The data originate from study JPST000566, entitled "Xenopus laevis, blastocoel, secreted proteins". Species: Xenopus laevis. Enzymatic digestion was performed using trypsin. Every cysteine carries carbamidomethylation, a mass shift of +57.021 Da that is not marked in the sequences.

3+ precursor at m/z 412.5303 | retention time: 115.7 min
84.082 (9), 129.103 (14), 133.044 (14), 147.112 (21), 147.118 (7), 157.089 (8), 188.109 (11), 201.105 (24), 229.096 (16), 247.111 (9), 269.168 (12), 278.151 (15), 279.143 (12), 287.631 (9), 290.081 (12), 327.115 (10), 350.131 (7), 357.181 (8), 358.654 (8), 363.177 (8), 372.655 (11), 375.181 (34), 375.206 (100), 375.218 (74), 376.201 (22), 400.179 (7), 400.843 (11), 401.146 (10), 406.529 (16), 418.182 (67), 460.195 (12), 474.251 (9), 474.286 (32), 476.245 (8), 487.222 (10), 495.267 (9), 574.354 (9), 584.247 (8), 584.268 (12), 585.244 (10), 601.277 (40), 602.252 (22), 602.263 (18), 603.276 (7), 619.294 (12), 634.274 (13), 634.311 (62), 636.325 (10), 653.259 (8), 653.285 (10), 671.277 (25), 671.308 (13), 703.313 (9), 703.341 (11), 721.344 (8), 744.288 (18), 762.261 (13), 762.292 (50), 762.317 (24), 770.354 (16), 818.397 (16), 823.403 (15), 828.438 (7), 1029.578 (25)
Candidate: KECPSCVPMK
ID confidence: 0.90
Backbone bonds with an ion: 7 of 9
From protein: Nodal homolog 3-A (nodal3-a, Q91609)
Protein positions: 360-369
Taxon: Xenopus laevis
Order taken from the database: K1-C3
Ion assignments: [(84.082, "K-NH3 immonium"), (129.103, "y1-H2O+"), (133.044, "C(cam) immonium"), (147.112, "y1+"), (188.109, "y3++"), (278.151, "y2+"), (290.081, "internal EC"), (372.655, "b6-H2O++"), (375.206, "y3+"), (400.179, "b3-H2O+"), (401.146, "b3-NH3+"), (406.529, "precursor-H2O+++"), (418.182, "b3+"), (474.286, "y4+"), (584.247, "b5-H2O+"), (585.244, "b5-NH3+"), (602.263, "b5+"), (603.276, "b5+ M+1"), (634.311, "y5+"), (703.313, "y6-H2O+"), (721.344, "y6+"), (744.288, "b6-H2O+"), (762.292, "b6+"), (818.397, "y7+")]